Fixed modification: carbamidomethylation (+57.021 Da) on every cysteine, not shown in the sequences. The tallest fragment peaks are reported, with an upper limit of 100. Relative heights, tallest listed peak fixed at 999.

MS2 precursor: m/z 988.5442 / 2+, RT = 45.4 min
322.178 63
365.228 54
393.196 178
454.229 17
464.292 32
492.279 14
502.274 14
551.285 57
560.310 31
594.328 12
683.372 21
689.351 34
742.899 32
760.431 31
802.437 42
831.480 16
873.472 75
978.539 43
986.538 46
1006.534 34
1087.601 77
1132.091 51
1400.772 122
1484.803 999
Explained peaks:
| m/z | ion |
|---|---|
| 560.310 | y5 |
| 689.351 | y6 +E |
| 802.437 | y7 +L |
| 873.472 | y8 +A |
| 1087.601 | y10 +TI |
| 1484.803 | y14 |
| 742.899 | y14(2+) |
| 322.178 | b3 +(-17.03)-QPI |
| 492.279 | b5 +AV |
| 464.292 | a5 |
Ranking:
- (-17.03)-QPIAVPSNVTIALEGQDLK: very likely
Mods: cyclisation to pyroglutamate on the N-terminus
Monoisotopic mass: 1975.0626 Da
Matched intensity: 67%
Bond coverage: 7 of 18
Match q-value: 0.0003
Neutral mass: 1975.074 Da
Stretches of unproven order: Q1-I3, A4-V5, P6-V9, T10-I11, G15-K19

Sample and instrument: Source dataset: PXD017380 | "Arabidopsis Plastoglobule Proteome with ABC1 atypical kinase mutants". Derived from Arabidopsis thaliana. Recorded for this sample: strain: Col-0; time: 2.5 weeks growth; medium: soil, 16 hour photoperiod. The protein sample was treated with trypsin for digestion. Which instrument? Q Exactive.